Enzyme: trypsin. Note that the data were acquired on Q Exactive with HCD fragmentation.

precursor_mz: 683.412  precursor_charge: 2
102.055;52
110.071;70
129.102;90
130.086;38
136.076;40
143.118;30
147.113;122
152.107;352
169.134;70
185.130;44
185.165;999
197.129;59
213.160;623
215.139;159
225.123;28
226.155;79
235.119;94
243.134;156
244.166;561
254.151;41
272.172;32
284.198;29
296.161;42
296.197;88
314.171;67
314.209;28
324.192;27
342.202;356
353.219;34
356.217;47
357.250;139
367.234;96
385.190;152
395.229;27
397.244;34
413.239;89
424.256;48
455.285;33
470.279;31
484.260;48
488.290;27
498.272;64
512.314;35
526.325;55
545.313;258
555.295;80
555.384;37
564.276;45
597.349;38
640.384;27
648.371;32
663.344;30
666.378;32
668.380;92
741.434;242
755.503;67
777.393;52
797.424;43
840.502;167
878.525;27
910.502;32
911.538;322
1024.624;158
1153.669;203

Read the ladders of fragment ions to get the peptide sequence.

The precursor at m/z 683.412, charge 2+, has a neutral mass of 1364.809 Da.

Start at 19.018 (water plus a proton) and follow the y series from the C-terminus:
y1 147.113: +128.095 = K
y2 244.166: +97.053 = P
y3 357.250: +113.084 = L/I
y4 488.290: +131.040 = M
y5 545.313: +57.023 = G
y(n) 741.434: +196.121 = tentatively P + V, order unknown
y(n) 840.502: +99.068 = V
y(n) 911.538: +71.036 = A
y(n) 1024.624: +113.086 = L/I
y(n) 1153.669: +129.045 = E
What is left from the last y ion to MH+: 212.15 = tentatively L/I + V, order unknown

Beginning at a proton (1.007), read the b ions from the N-terminus:
b2 213.160: +212.153 = tentatively L/I + V, order unknown
b3 342.202: +129.042 = E
b4 455.285: +113.083 = L/I
b5 526.325: +71.040 = A

These steps get as far as [212.153]ELAV[196.121]GMLPK, leaving the gaps open. I and L are not distinguished.

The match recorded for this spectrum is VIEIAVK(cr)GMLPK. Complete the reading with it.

Gap 212.153 -> VI (212.152)
Gap 196.121 -> K(cr) (196.121)
Peptide mass: 1364.810 Da (calculated).

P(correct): 99%
What each peak is:
ion	m/z
immonium E	102.055
y1-H2O	129.102
y1-NH3	130.086
y1	147.113
int(IA)	185.130
a2	185.165
b2	213.160
int(IE-CO)	215.139
int(IE-H2O)	225.123
y2-H2O	226.155
int(IE)	243.134
y2	244.166
int(K(cr)G)	254.151
int(IAV)	284.198
int(EIA-H2O)	296.161
int(VK(cr))	296.197
int(EIA)	314.171
a3	314.209
b3-H2O	324.192
b3	342.202
int(VK(cr)G)	353.219
int(IEI)	356.217
y3	357.250
int(AVK(cr))	367.234
int(K(cr)GM)	385.190
int(EIAV)	413.239
int(AVK(cr)G)	424.256
b4	455.285
y4-H2O	470.279
int(VK(cr)GM)	484.260
y4	488.290
int(K(cr)GML)	498.272
b5	526.325
y5	545.313
y6	741.434
y7	840.502
y8	911.538
y9	1024.624
y10	1153.669